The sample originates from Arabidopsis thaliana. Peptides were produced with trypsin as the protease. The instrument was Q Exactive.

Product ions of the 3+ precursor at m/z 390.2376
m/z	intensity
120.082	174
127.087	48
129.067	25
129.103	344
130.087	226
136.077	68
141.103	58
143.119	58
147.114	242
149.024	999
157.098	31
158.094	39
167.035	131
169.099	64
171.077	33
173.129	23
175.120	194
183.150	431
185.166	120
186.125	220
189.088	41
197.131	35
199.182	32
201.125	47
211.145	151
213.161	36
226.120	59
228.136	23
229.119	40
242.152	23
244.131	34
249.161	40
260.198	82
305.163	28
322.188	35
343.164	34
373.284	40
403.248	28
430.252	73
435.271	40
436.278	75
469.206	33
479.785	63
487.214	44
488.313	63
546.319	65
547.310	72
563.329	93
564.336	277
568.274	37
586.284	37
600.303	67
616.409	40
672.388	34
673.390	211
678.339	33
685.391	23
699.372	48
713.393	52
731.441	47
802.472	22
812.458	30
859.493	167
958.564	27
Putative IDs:
1) PIVGADKDLLK, probability 0.99
Modified residues: none
Elemental formula: C53H93N13O16
Calculated monoisotopic mass: 1167.6863 Da
Precursor mass error: +4.0 ppm
Bond coverage: 9 of 10
Neutral mass: 1167.691 Da
Stretches of unproven order: P1-I2
Interpreted peaks: 129.103 [y1-H2O], 130.087 [y1-NH3], 147.114 [y1], 183.150 [a2], 211.145 [b2], 228.136 [internal VGA], 260.198 [y2], 343.164 [internal VGAD], 373.284 [y3], 430.252 [y8++], 479.785 [y9++], 488.313 [y4], 616.409 [y5], 731.441 [y6], 802.472 [y7], 859.493 [y8], 958.564 [y9]